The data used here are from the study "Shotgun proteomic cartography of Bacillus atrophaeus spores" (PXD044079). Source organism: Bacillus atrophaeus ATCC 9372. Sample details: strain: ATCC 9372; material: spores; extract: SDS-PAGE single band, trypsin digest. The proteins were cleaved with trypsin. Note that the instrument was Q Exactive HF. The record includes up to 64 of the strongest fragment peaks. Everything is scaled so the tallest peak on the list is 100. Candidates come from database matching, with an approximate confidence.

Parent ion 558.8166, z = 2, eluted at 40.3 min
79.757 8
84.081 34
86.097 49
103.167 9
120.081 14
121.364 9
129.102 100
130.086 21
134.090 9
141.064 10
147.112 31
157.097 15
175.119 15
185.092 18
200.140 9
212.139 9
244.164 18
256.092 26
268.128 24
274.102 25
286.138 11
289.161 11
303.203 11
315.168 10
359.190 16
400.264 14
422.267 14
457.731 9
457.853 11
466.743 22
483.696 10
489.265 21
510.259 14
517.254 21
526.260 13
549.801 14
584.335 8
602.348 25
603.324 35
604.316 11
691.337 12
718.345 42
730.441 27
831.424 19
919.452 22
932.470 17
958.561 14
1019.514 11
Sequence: GTDIKLGEGVK
Confidence: 99%
Other contenders: -
Theoretical neutral mass: 1115.6186 Da | Bond coverage: 7 of 10 | Source protein: Protein translocase subunit SecA (secA, A0ABM5M1H7) | Organism: Bacillus atrophaeus | Measured neutral mass: 1115.619 Da | Stretches of unproven order: G1-T2, G7-E8, G9-V10
Peak assignments:
79.757 8 ?
84.081 34 imm(K-NH3)
86.097 49 imm(L/I)
103.167 9 ?
120.081 14 ?
121.364 9 ?
129.102 100 y1-H2O
130.086 21 y1-NH3
134.090 9 ?
141.064 10 b2-H2O
147.112 31 y1
157.097 15 ?
175.119 15 ?
185.092 18 ?
200.140 9 ?
212.139 9 ?
244.164 18 ?
256.092 26 b3-H2O
268.128 24 internal-EGV-H2O
274.102 25 b3
286.138 11 internal-EGV
289.161 11 ?
303.203 11 y3
315.168 10 ?
359.190 16 ?
400.264 14 ?
422.267 14 y8(2+)
457.731 9 ?
457.853 11 ?
466.743 22 ?
483.696 10 ?
489.265 21 y5
510.259 14 ?
517.254 21 ?
526.260 13 ?
549.801 14 ?
584.335 8 y6-H2O
602.348 25 y6
603.324 35 ?
604.316 11 ?
691.337 12 ?
718.345 42 ?
730.441 27 y7
831.424 19 ?
919.452 22 ?
932.470 17 ?
958.561 14 y9
1019.514 11 ?